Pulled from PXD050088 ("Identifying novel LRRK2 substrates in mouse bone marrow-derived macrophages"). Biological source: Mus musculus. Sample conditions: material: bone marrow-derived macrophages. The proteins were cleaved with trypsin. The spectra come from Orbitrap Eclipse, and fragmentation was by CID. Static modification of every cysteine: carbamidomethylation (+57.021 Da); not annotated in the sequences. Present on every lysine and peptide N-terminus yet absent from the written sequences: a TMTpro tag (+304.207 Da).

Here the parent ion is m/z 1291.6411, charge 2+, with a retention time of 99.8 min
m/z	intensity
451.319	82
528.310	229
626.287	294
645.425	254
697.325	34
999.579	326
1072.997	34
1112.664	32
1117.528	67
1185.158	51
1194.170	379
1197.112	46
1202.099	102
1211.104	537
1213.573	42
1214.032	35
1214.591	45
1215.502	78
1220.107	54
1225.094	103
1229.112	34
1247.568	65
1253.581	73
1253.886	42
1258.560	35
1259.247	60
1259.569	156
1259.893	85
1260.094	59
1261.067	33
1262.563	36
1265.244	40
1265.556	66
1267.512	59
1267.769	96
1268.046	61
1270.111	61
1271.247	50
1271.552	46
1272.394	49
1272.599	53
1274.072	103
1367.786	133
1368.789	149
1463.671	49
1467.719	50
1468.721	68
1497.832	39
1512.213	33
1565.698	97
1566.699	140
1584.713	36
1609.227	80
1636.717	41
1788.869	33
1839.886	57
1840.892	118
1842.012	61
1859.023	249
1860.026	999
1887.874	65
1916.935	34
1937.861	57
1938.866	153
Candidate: S[Phospho]AT[Phospho]PPPAEPASLPQEPPK (confidence 90%)
Modified residues: phosphorylation on S1 and phosphorylation on T3
Precursor mass error: -2.0 ppm
Explained intensity: 32%
Bond coverage: 6 of 17
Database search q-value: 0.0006
Measured neutral mass: 2581.268 Da
Peak annotations:
451.319 y1
626.287 b3-H3PO4
645.425 y3
999.579 y6
1112.664 y7
1117.528 b8-H3PO4
1215.502 b8
1367.786 y10
1368.789 y10 13C
1565.698 b12-H2O
1566.699 b12-H2O 13C
1839.886 b15-H3PO4
1840.892 b15-H3PO4 13C
1842.012 y15-NH3
1859.023 y15
1937.861 b15